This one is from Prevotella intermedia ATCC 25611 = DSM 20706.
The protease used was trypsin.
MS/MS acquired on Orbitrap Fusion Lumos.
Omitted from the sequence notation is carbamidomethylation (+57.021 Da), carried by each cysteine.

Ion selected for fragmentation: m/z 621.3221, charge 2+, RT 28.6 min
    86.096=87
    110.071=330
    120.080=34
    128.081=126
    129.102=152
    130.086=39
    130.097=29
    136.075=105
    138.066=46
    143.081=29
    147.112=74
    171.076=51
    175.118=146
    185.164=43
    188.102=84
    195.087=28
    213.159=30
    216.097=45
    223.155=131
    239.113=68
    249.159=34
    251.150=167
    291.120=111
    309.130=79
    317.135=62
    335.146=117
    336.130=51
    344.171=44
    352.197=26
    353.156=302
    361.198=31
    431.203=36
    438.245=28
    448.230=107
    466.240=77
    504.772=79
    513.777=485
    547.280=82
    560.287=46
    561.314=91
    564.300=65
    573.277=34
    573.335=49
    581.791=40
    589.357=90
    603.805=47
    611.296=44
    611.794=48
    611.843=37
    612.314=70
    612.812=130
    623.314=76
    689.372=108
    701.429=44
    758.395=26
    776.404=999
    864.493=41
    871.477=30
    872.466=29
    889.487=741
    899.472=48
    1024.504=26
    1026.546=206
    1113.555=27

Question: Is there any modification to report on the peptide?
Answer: No, there is none to report.

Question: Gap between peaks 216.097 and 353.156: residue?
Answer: That is a gap of 137.059, so it matches histidine (H) (residue mass 137.059).

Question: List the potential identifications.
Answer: NTHLSQLSWR - 0.99

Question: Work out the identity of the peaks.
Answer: 86.10 = immonium L/I, 110.07 = immonium H, 175.12 = y_1+, 188.10 = a_2+, 216.10 = b_2+, 223.16 = int HL-CO, 239.11 = int TH, 251.15 = int HL, 335.15 = b_3-H2O+, 336.13 = b_3-NH3+, 344.17 = y_2-NH3+, 352.20 = int THL, 353.16 = b_3+, 361.20 = y_2+, 431.20 = y_3-NH3+, 438.25 = a_4+, 448.23 = y_3+, 466.24 = b_4+, 504.77 = y_8-H2O++, 513.78 = y_8++, 561.31 = y_4+, 564.30 = y_9++, 612.31 = p-H2O++, 612.81 = p-NH3++, 689.37 = y_5+, 758.40 = y_6-H2O+, 776.40 = y_6+, 871.48 = y_7-H2O+, 872.47 = y_7-NH3+, 889.49 = y_7+, 1026.55 = y_8+